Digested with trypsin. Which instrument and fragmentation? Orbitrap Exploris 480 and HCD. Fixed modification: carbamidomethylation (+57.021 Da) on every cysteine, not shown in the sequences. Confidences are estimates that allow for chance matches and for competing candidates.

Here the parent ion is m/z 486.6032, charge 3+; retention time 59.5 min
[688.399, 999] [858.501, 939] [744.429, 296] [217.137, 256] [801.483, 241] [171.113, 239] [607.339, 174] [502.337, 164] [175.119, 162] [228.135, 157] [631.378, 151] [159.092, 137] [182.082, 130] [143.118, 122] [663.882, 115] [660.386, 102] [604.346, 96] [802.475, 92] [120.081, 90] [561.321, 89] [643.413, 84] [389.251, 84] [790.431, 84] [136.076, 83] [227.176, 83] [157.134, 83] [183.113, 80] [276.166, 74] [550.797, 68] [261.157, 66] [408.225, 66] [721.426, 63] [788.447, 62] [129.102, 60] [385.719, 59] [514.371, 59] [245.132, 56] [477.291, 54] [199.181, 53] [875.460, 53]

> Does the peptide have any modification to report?
No.

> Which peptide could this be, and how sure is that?
MLLNQHSLLFGGK
Confidence in the match: 99%
Other possibilities: none

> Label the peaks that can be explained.
120.081 = imm F, 129.102 = y1-H2O, 217.137 = a2, 245.132 = b2, 261.157 = y3, 408.225 = y4, 550.797 = y10(2+), 607.339 = y11(2+), 663.882 = y12(2+), 721.426 = y7
Likely also present: IGIGELITR (2+, m/z 486.30): 171.113 = b2, 175.119 = y1, 276.166 = y2, 389.251 = y3, 502.337 = y4, 631.378 = y5, 688.399 = y6, 801.483 = y7, 858.501 = y8